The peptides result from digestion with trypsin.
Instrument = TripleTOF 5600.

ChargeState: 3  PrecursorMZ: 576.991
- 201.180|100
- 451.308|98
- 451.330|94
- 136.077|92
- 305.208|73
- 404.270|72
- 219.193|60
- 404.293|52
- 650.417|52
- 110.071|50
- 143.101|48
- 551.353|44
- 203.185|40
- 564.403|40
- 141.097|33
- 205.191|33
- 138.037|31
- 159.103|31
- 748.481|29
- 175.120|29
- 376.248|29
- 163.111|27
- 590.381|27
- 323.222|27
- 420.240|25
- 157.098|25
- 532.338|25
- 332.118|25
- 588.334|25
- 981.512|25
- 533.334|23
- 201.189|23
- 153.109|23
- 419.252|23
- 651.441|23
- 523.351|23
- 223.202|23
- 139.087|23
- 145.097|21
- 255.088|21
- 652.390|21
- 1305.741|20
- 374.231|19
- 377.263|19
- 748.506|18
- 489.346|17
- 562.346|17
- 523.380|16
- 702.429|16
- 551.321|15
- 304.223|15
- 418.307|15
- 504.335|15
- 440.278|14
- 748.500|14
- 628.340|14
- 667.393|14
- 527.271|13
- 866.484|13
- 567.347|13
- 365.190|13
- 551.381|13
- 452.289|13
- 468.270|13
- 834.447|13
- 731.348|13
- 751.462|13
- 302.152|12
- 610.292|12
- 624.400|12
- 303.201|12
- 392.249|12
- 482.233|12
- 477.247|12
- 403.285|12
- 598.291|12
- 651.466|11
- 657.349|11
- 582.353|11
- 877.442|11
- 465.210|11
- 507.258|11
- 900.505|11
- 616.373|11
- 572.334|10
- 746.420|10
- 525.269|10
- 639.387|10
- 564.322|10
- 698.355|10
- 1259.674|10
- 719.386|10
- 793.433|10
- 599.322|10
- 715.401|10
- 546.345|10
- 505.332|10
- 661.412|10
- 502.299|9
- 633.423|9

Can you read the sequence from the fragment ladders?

The precursor m/z of 576.991 at charge 3+ translates to a neutral mass of 1727.951 Da.

y series | from C-terminus | start H2O + H+ (19.018):
y1 451.308: +432.290 = K(+304.21)
y2 564.403: +113.095 = L/I
y3 651.441: +87.038 = S
y4 748.481: +97.040 = P
Subtract the last y ion from the whole peptide (MH+): 980.48 = a gap (residues unknown)

Here is the b series, read from the N-terminus and starting from a proton (1.007):
b1 404.270: +403.263 = V with the terminal +304.21
b2 551.353: +147.083 = F
b3 650.417: +99.064 = V
b4 751.462: +101.045 = T
b5 866.484: +115.022 = D
b6 981.512: +115.028 = D

Calculated mass 1727.992 Da; matched peptide (+304.21)-VFVTDDPSIK(+304.21). Note that the steps do not separate L from I.

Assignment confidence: high, 99%
Peak identities: intact tag at 305.21, b1 at 404.27, y1 at 451.31, a2 at 523.35, b2-18 at 533.33, b2 at 551.35, y2 at 564.40, y3-18 at 633.42, b3 at 650.42, y3 at 651.44, y4 at 748.48, b4 at 751.46, b5 at 866.48, b6 at 981.51